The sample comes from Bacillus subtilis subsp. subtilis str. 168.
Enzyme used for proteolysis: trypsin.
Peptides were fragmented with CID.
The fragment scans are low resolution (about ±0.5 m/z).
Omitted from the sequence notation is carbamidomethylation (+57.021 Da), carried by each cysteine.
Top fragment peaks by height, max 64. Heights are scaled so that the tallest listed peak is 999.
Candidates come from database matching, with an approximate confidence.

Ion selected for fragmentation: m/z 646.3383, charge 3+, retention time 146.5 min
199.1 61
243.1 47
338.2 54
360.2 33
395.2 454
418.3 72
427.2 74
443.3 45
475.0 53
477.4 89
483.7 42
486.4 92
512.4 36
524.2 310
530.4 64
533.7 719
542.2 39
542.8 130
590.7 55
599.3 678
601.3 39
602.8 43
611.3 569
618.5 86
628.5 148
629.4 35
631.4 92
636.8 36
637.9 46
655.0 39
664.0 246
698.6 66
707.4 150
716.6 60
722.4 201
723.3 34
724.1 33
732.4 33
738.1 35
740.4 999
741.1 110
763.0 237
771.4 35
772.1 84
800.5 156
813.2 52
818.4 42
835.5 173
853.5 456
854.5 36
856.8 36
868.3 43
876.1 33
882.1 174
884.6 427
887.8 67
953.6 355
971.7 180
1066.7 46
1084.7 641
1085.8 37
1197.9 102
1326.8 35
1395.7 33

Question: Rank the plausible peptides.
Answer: {"LPFLQDGISLLESEGYR": "99%"}

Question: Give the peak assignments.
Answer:
338.2 y2
395.2 y3
475.0 y8-H2O 2+
477.4 b9-H2O 2+
486.4 b9 2+
524.2 y4
533.7 b10-H2O 2+
542.8 b10 2+
599.3 b5 or b11 2+
611.3 y5
655.0 b12-H2O 2+
664.0 b12 2+
698.6 b13-H2O 2+
707.4 b13 2+
722.4 y6-H2O
740.4 y6
763.0 b14-H2O 2+
771.4 b7
772.1 b14 2+
800.5 b15 2+
835.5 y7-H2O
853.5 y7
854.5 y7 13C
882.1 b16 2+
884.6 b8
953.6 b9-H2O
971.7 b9
1066.7 b10-H2O
1084.7 b10
1085.8 b10 13C
1197.9 b11
1326.8 b12

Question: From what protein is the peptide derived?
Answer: Octanoyl-[GcvH]:protein N-octanoyltransferase (lipL, P39648), residues 69 to 85.